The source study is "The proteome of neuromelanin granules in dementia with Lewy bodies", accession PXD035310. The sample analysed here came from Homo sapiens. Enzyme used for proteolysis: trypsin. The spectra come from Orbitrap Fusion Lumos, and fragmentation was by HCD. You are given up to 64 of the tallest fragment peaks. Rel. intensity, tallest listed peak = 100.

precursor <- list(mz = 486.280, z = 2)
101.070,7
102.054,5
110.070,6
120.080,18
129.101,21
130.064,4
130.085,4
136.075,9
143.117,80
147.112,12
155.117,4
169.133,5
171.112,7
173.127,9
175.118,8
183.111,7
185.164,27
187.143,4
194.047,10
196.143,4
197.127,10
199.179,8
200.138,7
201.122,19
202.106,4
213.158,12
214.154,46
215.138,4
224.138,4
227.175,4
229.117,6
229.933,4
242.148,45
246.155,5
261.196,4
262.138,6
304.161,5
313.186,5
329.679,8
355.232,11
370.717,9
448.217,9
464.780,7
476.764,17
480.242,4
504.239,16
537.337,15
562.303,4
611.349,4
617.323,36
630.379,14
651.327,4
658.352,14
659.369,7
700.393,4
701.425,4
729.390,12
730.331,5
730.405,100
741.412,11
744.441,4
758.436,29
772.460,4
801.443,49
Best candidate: [Carbamidomethyl]-IALLEEAR
Posterior probability: 90%
Calculated mass: 970.5447 Da; Intensity explained: 50%; Backbone bonds with an ion: 6 of 7; Measured neutral mass: 970.545 Da
Identified fragments: 730.405 y(6), 143.117 a(1), 801.443 y(7), 214.154 a(2), 242.148 b(2), 617.323 y(5), 504.239 y(4), 355.232 b(3), 175.118 y(1), 199.179 internal LL-CO, 171.112 b(1), 246.155 y(2), 102.054 immonium E, 227.175 internal LL, 224.138 b(2)-H2O